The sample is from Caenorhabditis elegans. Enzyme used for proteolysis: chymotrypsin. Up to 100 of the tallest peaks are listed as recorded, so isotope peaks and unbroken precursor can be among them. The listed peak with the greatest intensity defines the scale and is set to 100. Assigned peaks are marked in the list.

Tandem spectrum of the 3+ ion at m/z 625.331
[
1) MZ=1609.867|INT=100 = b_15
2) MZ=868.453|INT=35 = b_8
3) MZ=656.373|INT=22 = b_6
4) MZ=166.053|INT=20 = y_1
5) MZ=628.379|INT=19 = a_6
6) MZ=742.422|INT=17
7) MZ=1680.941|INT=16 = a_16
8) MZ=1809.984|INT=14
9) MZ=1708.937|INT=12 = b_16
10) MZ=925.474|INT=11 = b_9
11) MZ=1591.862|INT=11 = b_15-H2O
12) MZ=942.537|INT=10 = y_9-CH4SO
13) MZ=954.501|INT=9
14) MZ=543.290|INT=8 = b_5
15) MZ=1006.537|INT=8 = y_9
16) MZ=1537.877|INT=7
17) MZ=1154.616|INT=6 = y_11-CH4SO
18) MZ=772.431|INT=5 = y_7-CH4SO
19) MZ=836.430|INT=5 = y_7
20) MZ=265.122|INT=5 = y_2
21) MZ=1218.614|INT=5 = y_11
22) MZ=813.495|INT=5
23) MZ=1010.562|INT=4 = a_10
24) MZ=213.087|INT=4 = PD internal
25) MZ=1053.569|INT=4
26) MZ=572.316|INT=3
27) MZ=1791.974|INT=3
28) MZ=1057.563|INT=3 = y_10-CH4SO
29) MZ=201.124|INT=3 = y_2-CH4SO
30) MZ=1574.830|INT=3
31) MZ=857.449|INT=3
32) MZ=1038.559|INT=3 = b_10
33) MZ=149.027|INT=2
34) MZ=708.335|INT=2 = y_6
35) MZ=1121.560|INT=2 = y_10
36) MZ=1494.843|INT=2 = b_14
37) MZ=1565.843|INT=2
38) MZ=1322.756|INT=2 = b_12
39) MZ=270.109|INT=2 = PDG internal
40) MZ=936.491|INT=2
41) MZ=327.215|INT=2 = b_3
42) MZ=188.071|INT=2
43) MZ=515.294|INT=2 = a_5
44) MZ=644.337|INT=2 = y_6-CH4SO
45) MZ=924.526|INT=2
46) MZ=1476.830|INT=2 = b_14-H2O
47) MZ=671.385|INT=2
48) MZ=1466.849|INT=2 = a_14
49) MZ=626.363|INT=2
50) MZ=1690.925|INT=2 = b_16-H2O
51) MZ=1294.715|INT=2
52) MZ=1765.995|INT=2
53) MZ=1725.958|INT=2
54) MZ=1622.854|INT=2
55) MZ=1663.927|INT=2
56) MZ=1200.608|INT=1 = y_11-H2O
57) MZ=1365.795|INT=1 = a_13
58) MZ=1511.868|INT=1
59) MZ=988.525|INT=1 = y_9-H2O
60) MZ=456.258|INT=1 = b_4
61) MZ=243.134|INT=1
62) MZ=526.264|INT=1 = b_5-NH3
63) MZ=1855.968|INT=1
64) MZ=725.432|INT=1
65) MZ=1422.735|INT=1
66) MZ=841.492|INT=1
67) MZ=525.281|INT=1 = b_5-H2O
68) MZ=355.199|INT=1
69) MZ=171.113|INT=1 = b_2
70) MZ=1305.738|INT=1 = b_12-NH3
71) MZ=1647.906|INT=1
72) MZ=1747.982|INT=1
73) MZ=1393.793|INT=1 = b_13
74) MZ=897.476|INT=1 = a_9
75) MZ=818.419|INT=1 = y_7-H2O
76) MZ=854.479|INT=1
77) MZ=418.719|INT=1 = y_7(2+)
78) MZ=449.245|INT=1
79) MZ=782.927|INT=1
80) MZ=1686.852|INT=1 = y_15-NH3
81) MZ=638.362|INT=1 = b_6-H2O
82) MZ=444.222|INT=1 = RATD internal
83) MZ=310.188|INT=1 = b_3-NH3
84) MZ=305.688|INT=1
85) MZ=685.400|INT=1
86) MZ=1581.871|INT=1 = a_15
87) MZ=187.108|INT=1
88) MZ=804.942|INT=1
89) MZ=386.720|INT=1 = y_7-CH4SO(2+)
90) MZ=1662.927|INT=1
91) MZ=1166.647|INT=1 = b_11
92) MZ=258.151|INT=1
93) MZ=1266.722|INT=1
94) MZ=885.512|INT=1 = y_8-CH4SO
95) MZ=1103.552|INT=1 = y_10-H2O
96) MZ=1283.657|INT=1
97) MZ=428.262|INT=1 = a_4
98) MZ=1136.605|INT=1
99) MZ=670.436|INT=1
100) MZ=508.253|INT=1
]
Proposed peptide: GIRESLPDGIKRATDVM(+15.99) [99%]
Mods: oxidation on M17 | Calculated mass: 1872.9727 Da | Explained intensity: 76% | Bond coverage: 15 of 16 | Source protein: Adenosylhomocysteinase (ahcy-1, P27604) | Protein positions: 196-212 | Precursor neutral mass: 1872.971 Da | Specificity: one end was not made by the enzyme | Order taken from the database: G1-I2